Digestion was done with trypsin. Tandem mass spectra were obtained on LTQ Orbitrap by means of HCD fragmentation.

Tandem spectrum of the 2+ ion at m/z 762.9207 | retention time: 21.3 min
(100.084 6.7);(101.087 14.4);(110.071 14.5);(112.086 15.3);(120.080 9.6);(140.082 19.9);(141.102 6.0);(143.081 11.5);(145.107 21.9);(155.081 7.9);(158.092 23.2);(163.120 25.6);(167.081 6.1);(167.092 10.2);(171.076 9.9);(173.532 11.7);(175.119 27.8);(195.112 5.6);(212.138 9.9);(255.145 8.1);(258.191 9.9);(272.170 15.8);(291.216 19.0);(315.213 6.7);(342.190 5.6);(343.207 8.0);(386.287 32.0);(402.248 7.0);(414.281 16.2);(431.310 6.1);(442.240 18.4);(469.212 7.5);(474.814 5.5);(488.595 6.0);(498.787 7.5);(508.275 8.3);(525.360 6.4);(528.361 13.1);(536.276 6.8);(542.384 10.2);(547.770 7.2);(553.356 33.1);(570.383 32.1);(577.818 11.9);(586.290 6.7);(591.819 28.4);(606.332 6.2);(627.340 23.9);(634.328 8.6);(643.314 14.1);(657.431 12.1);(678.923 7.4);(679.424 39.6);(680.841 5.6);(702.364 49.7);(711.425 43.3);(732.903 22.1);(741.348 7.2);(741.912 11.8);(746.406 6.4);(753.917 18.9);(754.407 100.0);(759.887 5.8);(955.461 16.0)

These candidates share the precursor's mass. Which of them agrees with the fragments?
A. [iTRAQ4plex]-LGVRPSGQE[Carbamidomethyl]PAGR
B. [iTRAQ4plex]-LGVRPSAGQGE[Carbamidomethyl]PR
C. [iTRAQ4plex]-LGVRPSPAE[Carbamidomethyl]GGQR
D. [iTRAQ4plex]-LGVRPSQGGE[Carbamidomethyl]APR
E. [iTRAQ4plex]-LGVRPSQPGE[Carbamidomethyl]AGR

Candidate D: [iTRAQ4plex]-LGVRPSQGGE[Carbamidomethyl]APR. How many b and y ions match? 8 for A, 10 for B, 7 for C, 14 for D and 8 for E.

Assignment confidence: high
Peak identities: {"112.086": "imm(R-17)", "158.092": "y1-17", "175.119": "y1", "255.145": "y2-17", "258.191": "b1", "272.170": "y2", "315.213": "b2", "343.207": "y3", "386.287": "a3", "414.281": "b3", "498.787": "b9^2+", "542.384": "a4", "547.770": "y10-17^2+", "553.356": "b4-17", "570.383": "b4", "586.290": "y5", "591.819": "b10^2+", "627.340": "b11^2+", "634.328": "y12^2+", "643.314": "y6", "753.917": "precursor-18^2+", "754.407": "precursor-17^2+", "955.461": "y9"}